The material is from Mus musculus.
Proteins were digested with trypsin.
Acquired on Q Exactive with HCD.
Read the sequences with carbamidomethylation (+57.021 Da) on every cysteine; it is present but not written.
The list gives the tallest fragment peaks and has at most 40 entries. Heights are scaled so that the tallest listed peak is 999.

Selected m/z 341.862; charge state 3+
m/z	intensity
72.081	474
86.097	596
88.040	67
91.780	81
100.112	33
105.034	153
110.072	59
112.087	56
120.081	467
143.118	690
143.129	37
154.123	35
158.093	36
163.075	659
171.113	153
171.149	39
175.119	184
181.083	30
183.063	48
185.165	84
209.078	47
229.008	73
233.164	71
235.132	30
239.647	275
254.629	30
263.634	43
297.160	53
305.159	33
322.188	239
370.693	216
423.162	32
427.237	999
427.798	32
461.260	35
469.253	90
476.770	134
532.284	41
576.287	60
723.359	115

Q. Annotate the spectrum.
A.
175.119	y(1)
322.188	y(2)
239.647	y(3)^2+
297.160	y(4)^2+
370.693	y(5)^2+
427.237	y(6)^2+
476.770	y(7)^2+
171.113	b(2)
158.093	y(1)-NH3
305.159	y(2)-NH3
461.260	y(3)-NH3
576.287	y(4)-NH3
723.359	y(5)-NH3
143.118	a(2)
532.284	internal IFDR
72.081	imm. V
86.097	imm. L/I
88.040	imm. D
112.087	imm. R-NH3
120.081	imm. F

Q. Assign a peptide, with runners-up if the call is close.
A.
#1 AVIFDRFR (high)

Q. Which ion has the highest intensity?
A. m/z 427.237 is y(6)^2+: the last 6 residues (IFDRFR), charge 2+.

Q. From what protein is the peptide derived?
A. Prohibitin 1 (Phb1, P67778), residues 36 to 43.

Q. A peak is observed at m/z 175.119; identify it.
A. It is y(1) at m/z 175.119: the last residue (R), charge 1+.